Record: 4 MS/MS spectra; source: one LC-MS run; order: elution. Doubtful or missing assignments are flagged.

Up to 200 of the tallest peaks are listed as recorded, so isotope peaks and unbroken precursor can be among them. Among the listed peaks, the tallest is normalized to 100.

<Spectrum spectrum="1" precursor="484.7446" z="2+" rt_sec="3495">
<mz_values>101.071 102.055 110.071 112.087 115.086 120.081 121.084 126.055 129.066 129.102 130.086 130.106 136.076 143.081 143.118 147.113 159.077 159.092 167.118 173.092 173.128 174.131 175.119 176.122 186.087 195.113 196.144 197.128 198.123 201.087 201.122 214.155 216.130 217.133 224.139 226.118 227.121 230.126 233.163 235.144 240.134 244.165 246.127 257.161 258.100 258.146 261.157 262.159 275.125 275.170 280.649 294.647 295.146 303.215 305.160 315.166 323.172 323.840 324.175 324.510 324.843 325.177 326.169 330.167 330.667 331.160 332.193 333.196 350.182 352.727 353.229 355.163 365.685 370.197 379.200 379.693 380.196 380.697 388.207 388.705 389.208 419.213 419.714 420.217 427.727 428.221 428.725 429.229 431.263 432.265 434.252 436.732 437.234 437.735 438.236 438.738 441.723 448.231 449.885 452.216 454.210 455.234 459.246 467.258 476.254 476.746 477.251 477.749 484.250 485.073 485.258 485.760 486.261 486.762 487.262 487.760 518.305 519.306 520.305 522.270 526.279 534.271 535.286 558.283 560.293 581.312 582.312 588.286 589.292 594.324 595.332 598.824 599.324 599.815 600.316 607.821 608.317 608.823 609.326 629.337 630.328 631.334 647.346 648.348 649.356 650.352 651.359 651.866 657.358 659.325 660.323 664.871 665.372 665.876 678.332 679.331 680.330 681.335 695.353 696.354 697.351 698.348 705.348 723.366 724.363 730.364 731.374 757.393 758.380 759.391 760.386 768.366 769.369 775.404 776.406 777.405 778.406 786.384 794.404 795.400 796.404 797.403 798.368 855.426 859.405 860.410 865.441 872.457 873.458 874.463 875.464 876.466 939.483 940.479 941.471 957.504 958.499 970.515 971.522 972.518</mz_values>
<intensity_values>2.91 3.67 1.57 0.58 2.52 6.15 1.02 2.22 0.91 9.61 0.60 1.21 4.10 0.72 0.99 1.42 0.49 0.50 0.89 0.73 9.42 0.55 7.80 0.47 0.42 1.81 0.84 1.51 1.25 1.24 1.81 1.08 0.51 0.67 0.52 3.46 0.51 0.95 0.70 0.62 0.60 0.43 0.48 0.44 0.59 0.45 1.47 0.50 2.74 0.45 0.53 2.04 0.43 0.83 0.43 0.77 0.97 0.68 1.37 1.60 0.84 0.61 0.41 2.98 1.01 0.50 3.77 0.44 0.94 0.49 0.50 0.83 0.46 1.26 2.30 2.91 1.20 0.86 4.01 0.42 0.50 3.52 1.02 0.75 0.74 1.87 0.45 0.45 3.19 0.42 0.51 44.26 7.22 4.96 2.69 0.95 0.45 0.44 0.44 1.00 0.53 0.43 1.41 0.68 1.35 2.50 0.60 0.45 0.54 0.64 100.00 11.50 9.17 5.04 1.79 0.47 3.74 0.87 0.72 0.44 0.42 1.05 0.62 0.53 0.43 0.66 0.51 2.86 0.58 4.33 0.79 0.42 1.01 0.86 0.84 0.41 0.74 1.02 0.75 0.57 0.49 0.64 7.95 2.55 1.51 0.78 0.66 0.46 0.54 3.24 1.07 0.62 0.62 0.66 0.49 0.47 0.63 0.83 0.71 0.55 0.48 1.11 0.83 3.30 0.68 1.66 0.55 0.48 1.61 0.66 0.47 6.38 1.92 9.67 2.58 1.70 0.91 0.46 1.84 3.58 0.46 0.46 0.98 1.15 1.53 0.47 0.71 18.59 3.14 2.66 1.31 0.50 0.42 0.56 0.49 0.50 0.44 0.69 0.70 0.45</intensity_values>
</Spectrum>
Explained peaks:
147.11: y1 +K
261.16: y2 +N
534.27: y4 +SW
681.34: y5 +F
768.37: y6 +S
201.12: b2 +TV
129.10: y1-H2O
130.09: y1-NH3
173.13: a2
120.08: immonium F
159.09: immonium W
121.08: immonium F iso1
130.11: y1-H2O iso1
174.13: a2 iso1
262.16: y2 iso1
769.37: y6 iso1
Best match: TVSFSWNK
Match confidence: 0.70
Competing matches: something else (prob. 0.30)

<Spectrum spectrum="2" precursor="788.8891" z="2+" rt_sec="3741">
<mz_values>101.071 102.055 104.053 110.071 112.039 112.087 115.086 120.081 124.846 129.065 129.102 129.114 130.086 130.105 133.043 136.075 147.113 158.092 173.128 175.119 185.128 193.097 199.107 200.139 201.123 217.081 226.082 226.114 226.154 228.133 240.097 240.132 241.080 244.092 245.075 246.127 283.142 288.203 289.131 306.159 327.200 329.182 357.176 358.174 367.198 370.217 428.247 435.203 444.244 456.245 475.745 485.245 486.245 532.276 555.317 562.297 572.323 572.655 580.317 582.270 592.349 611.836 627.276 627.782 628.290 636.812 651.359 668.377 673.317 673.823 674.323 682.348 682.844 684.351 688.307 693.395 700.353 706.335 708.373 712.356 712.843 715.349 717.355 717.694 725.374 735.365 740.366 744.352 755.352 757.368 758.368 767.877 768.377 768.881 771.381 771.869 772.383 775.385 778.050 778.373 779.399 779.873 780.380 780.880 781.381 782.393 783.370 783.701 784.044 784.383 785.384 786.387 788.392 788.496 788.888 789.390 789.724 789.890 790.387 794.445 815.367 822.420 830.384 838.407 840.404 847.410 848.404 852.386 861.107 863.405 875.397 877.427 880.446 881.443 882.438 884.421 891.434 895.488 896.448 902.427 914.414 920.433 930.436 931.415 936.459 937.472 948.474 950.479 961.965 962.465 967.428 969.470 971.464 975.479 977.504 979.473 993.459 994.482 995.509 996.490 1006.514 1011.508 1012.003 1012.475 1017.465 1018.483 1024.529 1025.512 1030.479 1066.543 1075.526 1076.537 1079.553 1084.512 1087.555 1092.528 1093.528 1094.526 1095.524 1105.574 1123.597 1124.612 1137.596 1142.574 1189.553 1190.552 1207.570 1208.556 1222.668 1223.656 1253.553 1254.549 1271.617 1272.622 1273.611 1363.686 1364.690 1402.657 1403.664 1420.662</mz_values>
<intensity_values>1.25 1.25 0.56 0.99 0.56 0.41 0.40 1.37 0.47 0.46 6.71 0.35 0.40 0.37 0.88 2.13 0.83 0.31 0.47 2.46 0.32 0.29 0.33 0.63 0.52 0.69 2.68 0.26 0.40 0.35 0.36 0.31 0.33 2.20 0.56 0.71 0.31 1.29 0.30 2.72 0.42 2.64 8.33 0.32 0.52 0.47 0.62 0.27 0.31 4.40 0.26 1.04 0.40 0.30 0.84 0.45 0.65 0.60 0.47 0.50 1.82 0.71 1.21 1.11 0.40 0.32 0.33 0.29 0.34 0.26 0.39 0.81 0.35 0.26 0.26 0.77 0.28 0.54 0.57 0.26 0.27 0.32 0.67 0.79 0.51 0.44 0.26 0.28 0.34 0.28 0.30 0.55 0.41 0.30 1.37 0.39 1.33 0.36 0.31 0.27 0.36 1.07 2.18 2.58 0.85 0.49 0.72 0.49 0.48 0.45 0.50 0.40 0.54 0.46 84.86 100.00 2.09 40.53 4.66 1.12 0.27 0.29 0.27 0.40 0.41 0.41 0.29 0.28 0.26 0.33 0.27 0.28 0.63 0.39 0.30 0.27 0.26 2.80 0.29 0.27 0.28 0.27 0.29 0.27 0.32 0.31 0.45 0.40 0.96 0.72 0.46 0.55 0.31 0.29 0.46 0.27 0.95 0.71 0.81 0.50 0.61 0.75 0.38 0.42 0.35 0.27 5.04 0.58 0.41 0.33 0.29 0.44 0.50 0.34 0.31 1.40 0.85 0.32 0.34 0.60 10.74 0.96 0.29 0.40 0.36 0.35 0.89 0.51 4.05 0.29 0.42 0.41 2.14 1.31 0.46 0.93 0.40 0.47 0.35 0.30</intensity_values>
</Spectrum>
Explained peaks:
175.12: y1 +R
306.16: y2 +M
435.20: y3 +E
582.27: y4 +F
993.46: y6 +GK[+226.0776]
1092.53: y7 +V
1207.57: y8 +D
370.22: b4
485.25: b5 +D
995.51: b8 +VGK[+226.0776]
1142.57: b9 +F
1271.62: b10 +E
1402.66: b11 +M
158.09: y1-NH3
289.13: y2-NH3
1189.55: y8-H2O
977.50: b8-H2O
779.87: p-H2O^2
780.38: p-NH3^2
788.89: p^2
102.06: immonium E
104.05: immonium M
112.09: immonium R-NH3
120.08: immonium F
129.11: immonium R
486.25: b5 iso1
780.88: p-NH3^2 iso1
781.38: p-NH3^2 iso2
789.39: p^2 iso1
789.89: p^2 iso2
790.39: p^2 iso3
1093.53: y7 iso1
1094.53: y7 iso2
1095.52: y7 iso3
1190.55: y8-H2O iso1
1272.62: b10 iso1
1403.66: b11 iso1
Best match: GGVRDVGK[+226.0776]FEMR
Match confidence: 0.90
Competing matches: none
Calculated mass: 1575.7650 Da; Precursor mass error: -0.9 ppm; Explained intensity: 67%; Bond coverage: 7 of 11; Order not shown by the fragments: G1-R4, G7-K8

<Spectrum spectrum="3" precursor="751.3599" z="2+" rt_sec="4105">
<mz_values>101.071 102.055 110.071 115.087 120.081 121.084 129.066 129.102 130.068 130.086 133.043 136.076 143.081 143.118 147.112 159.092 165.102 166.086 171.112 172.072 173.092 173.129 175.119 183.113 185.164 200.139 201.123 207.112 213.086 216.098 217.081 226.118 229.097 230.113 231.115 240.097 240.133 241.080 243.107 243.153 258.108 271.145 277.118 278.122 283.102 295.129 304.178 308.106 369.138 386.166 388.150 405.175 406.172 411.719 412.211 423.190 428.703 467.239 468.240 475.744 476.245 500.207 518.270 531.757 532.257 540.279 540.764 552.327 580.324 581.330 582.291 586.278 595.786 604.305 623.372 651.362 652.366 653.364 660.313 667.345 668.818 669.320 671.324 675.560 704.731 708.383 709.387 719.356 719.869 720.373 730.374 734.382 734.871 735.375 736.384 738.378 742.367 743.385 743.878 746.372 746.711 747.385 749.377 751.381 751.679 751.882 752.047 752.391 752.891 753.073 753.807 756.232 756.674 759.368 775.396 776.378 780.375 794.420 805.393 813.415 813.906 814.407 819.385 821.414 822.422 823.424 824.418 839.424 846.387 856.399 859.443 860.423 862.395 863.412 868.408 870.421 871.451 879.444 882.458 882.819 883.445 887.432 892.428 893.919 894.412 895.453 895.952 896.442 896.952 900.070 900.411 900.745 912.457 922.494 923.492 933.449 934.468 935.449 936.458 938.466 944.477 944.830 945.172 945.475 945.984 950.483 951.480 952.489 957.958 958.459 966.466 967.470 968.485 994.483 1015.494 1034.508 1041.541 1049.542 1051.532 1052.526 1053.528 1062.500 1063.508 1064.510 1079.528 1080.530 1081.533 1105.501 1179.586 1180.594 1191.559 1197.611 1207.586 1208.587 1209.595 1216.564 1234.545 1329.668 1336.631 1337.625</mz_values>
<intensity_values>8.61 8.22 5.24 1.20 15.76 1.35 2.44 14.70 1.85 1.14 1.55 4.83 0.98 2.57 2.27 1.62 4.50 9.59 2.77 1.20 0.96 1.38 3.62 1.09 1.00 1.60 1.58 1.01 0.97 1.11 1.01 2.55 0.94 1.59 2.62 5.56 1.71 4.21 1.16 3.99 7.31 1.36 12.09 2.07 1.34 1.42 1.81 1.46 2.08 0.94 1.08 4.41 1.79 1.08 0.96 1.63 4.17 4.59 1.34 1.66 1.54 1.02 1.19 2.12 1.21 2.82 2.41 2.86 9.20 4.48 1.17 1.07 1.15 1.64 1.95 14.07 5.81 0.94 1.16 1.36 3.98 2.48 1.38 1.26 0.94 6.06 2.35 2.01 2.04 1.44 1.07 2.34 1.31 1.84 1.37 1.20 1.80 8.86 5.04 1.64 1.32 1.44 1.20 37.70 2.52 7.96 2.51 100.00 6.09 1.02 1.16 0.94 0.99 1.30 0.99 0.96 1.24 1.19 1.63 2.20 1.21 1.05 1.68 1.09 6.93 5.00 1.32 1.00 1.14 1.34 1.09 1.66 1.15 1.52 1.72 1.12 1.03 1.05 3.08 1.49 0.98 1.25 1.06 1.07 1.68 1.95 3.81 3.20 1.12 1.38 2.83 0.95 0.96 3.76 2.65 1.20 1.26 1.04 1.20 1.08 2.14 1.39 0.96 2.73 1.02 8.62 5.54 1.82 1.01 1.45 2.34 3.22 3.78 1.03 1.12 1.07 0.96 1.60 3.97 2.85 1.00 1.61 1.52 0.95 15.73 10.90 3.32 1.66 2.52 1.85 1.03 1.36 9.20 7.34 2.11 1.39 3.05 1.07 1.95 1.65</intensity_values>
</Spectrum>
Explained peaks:
166.09: y1 +F
295.13: y2 +E
423.19: y3 +Q
304.18: b2 +RF
467.24: b3 +Y
580.32: b4 +L
651.36: b5 +A
708.38: b6 +G
822.42: b7 +N
411.72: b7^2
950.48: b8 +Q
475.74: b8^2
1079.53: b9 +E
1207.59: b10 +Q
1336.63: b11 +E
668.82: b11^2
277.12: y2-H2O
405.18: y3-H2O
805.39: b7-NH3
933.45: b8-NH3
1062.50: b9-NH3
531.76: b9-NH3^2
595.79: b10-NH3^2
552.33: a4
922.49: a8
1051.53: a9
1179.59: a10
129.07: int AG
172.07: int GN
230.11: int QE-CO
240.10: int QE-H2O
243.11: int NQ
258.11: int QE
386.17: int QEQ
500.21: int NQEQ
101.07: immonium Q
102.06: immonium E
120.08: immonium F
136.08: immonium Y
121.08: immonium F iso1
278.12: y2-H2O iso1
468.24: b3 iso1
476.25: b8^2 iso1
532.26: b9-NH3^2 iso1
581.33: b4 iso1
652.37: b5 iso1
653.36: b5 iso2
669.32: b11^2 iso1
709.39: b6 iso1
823.42: b7 iso1
923.49: a8 iso1
951.48: b8 iso1
952.49: b8 iso2
1052.53: a9 iso1
1053.53: a9 iso2
1063.51: b9-NH3 iso1
1064.51: b9-NH3 iso2
1080.53: b9 iso1
1081.53: b9 iso2
1180.59: a10 iso1
1208.59: b10 iso1
1209.60: b10 iso2
1337.63: b11 iso1
Best match: RFYLAGNQEQEF
Match confidence: 0.99
Competing matches: none
Calculated mass: 1500.6997 Da; Precursor mass error: +3.7 ppm; Explained intensity: 40%; Bond coverage: 10 of 11; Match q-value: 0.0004; Order not shown by the fragments: R1-F2

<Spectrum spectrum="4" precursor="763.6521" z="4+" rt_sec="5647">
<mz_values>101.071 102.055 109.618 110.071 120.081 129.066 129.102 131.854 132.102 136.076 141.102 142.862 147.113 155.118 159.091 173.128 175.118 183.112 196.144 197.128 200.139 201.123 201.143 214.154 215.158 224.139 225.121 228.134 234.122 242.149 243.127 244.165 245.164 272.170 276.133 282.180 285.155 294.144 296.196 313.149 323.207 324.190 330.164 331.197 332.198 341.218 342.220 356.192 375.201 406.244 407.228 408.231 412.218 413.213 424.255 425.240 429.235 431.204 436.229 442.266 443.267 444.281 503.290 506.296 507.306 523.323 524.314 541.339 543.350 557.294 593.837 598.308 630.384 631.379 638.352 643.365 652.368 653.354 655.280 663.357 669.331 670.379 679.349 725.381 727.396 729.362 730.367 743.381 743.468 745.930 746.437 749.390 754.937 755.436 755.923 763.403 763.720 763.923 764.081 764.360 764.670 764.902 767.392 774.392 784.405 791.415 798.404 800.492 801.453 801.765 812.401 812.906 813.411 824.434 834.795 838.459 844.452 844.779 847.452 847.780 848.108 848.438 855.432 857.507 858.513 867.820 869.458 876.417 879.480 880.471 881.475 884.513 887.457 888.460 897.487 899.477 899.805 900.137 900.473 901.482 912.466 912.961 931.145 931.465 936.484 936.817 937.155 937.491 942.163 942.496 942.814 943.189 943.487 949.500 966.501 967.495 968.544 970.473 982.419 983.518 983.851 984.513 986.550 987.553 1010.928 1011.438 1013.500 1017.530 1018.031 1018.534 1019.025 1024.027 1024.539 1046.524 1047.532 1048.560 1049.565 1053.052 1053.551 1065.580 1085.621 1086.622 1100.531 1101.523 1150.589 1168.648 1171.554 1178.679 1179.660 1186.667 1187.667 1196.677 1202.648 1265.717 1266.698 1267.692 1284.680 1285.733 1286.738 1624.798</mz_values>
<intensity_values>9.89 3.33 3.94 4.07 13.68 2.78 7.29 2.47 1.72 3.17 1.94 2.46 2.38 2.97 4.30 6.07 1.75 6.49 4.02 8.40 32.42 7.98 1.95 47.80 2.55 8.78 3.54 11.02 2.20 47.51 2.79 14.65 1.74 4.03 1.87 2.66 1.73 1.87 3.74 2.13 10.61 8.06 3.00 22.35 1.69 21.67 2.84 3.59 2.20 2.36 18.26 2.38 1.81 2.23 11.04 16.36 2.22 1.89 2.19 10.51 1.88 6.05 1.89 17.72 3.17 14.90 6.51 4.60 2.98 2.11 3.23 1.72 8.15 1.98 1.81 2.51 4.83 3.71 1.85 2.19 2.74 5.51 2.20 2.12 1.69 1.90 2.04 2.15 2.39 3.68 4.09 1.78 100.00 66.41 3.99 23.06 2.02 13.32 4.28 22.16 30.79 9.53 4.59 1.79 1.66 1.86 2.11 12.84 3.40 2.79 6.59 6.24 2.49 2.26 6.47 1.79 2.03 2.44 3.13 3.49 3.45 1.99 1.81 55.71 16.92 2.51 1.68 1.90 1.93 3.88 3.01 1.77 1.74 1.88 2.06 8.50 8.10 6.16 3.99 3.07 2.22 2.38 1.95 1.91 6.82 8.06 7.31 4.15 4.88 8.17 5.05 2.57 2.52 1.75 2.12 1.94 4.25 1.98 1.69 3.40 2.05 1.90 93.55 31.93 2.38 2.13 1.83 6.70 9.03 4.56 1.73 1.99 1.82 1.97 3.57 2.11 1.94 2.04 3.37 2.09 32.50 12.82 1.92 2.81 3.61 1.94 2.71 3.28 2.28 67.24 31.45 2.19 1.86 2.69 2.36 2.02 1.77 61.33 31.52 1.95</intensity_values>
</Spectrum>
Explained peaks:
294.14: y2 +QF
431.20: y3 +H
729.36: y6 +GLQ
1013.50: y8 +HF
1100.53: y9 +S
1171.55: y10 +A
812.40: y14^2
912.47: y16^2 +SL
1017.53: y18^2 +PI
1053.05: y19^2 +A
847.45: y24^3
880.47: y25^3 +V
899.48: y26^3 +G
942.16: y27^3 +Q
228.13: b2 +NI
356.19: b3 +Q
413.21: b4 +G
276.13: y2-H2O
200.14: a2
101.07: immonium Q
110.07: immonium H
120.08: immonium F
201.14: a2 iso1
812.91: y14^2 iso1
813.41: y14^2 iso2
847.78: y24^3 iso1
848.11: y24^3 iso2
848.44: y24^3 iso3
899.81: y26^3 iso1
900.14: y26^3 iso2
900.47: y26^3 iso3
912.96: y16^2 iso1
942.50: y27^3 iso1
1018.03: y18^2 iso1
1018.53: y18^2 iso2
1053.55: y19^2 iso1
Best match: NIQGVAGLGHAPISLPNQLASHFGLQHQF
Match confidence: 0.60
Competing matches: something else (prob. 0.40)

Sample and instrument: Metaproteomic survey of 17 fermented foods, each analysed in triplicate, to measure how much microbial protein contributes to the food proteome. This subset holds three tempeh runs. The sample: material: tempeh; extract: SDS lysate, S-Trap tryptic peptides. Peptides were generated by digestion with trypsin. Instrument and fragmentation method: Orbitrap Exploris 480, HCD.